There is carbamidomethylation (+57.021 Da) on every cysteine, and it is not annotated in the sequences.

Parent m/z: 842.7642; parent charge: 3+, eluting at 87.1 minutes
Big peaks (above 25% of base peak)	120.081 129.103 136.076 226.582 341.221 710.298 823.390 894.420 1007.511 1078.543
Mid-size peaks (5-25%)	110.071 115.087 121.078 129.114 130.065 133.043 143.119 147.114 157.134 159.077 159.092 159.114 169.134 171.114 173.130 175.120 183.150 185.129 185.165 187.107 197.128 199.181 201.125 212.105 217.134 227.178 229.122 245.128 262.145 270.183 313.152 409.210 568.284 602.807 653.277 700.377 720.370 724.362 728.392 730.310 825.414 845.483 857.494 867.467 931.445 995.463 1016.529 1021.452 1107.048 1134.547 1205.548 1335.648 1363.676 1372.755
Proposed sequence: SVKPPIFSCFGDIALAIGEDFDK (prob. 99%)
Theoretical neutral mass: 2525.2512 Da
Error: +7.7 ppm
Source protein: Importin subunit beta-1 (KPNB1, Q9FJD4)
Residues: 706-728
Species: Arabidopsis thaliana
Precursor neutral mass: 2525.271 Da
Order not fixed by the main ion series: S1-V2, K3-C9, G11-D12, E19-D20
Assigned peaks: 147.11 is y(1); 262.15 is y(2); 409.21 is y(3); 653.28 is y(5); 710.30 is y(6); 823.39 is y(7); 894.42 is y(8); 1007.51 is y(9); 1078.54 is y(10); 1363.68 is y(13); 187.11 is b(2); 1016.53 is b(9); 1335.65 is b(12); 129.10 is y(1)-H2O; 159.11 is a(2); 120.08 is imm. F; 133.04 is imm. C(cam)

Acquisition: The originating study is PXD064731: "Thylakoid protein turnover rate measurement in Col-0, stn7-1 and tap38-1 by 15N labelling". This one is from Arabidopsis thaliana. Sample details: strain: Col-0; genotype: wild type; treatment: 15N metabolic labelling. The proteins had been digested by trypsin. Recorded with HCD fragmentation (instrument: Orbitrap Exploris 240).